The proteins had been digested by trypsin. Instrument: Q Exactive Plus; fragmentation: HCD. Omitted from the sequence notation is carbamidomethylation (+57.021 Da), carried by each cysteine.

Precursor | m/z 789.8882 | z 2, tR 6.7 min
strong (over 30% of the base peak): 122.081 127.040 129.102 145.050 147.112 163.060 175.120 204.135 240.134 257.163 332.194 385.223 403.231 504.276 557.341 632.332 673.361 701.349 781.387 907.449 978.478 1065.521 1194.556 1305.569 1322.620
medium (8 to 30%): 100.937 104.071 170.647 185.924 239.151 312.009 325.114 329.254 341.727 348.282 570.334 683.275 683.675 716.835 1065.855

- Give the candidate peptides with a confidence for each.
  KQQESASTSGATAGAGK (confidence 99%)

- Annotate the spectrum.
  147.11 y1 +K; 204.14 y2 +G; 332.19 y4 +GA; 403.23 y5 +A; 504.28 y6 +T; 632.33 y8 +GA; 907.45 y11 +STS; 978.48 y12 +A; 1065.52 y13 +S; 1194.56 y14 +E; 1322.62 y15 +Q; 257.16 b2 +KQ; 385.22 b3 +Q; 716.84 b16 2+; 129.10 y1-H2O; 701.35 y9-H2O; 1305.57 y15-NH3; 239.15 b2-H2O; 240.13 b2-NH3; 781.39 prec-NH3 2+

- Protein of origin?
  Signal recognition particle 19 kDa protein (AXG93_2601s1080, A0A176VVA1), residues 115 to 131.